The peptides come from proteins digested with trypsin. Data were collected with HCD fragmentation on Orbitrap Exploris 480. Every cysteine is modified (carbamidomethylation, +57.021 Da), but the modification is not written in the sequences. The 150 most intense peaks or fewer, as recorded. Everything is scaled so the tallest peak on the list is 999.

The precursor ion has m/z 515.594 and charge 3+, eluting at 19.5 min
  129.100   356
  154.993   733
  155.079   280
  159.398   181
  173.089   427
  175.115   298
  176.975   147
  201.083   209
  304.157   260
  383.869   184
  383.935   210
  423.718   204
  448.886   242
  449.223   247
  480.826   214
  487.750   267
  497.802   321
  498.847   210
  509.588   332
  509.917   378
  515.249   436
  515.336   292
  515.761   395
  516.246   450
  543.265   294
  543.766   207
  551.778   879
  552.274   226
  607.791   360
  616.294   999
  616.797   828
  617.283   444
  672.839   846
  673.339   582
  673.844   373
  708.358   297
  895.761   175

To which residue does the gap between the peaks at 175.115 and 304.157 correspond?
Taking the difference yields 129.042, in agreement with glutamate (E), residue mass 129.043.

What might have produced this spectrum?
EALEQQRKEEER (secure)

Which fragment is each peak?
173.089 a2 | 175.115 y1 | 201.083 b2 | 304.157 y2 | 423.718 y6^2 | 487.750 y7^2 | 509.588 precursor-H2O^3 | 509.917 precursor-NH3^3 | 543.265 y8-NH3^2 | 543.766 y8-NH3^2 iso1 | 551.778 y8^2 | 552.274 y8^2 iso1 | 607.791 y9-NH3^2 | 616.294 y9^2 | 616.797 y9^2 iso1 | 672.839 y10^2 | 673.339 y10^2 iso1 | 673.844 y10^2 iso2 | 708.358 y11^2